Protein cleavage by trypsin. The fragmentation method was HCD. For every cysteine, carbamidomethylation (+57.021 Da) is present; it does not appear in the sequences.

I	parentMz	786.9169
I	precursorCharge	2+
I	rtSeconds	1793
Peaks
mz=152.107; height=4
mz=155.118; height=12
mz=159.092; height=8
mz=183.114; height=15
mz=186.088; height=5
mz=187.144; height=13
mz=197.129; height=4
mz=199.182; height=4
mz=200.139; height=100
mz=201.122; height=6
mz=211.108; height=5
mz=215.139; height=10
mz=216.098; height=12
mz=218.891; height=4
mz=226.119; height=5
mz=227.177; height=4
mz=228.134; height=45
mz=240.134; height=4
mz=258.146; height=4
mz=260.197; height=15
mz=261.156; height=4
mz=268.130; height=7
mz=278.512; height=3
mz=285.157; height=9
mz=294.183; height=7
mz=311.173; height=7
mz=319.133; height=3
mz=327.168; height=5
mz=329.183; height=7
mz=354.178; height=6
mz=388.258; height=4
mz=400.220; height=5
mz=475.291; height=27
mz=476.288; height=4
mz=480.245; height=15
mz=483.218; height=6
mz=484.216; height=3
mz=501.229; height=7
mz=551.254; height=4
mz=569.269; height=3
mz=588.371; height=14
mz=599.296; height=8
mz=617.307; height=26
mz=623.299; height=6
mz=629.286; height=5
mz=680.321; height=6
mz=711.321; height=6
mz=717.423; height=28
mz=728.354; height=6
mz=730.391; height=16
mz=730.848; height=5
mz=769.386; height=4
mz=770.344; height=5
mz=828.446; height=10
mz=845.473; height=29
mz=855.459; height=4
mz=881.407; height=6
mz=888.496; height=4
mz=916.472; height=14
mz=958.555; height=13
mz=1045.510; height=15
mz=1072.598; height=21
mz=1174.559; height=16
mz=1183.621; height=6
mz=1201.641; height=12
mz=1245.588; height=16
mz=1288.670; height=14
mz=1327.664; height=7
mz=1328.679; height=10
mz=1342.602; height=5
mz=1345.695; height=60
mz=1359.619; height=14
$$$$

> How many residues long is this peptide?
The peptide is 14 residues long.

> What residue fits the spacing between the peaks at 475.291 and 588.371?
The difference is 113.080, which corresponds to leucine or isoleucine (L/I), residue mass 113.084.

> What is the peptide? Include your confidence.
NLGSENLQELSQIK (confidence 99%)

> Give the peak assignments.
260.197 = y2; 388.258 = y3; 475.291 = y4; 588.371 = y5; 845.473 = y7; 958.555 = y8; 1072.598 = y9; 1201.641 = y10; 1288.670 = y11; 1345.695 = y12; 228.134 = b2; 285.157 = b3; 501.229 = b5; 728.354 = b7; 828.446 = y7-17; 1183.621 = y10-18; 1328.679 = y12-17; 211.108 = b2-17; 268.130 = b3-17; 354.178 = b4-18; 483.218 = b5-18; 200.139 = a2; 183.114 = internal-LS-18; 201.122 = internal-LS; 216.098 = internal-SQ; 240.134 = internal-LGS-18; 258.146 = internal-LGS
Another precursor seems to contribute: LTNAEEWIHGEFK (2+), giving 215.139 = b2; 294.183 = y2; 329.183 = b3; 400.220 = b4; 480.245 = y4; 617.307 = y5; 730.391 = y6; 916.472 = y7; 1045.510 = y8; 1174.559 = y9; 1245.588 = y10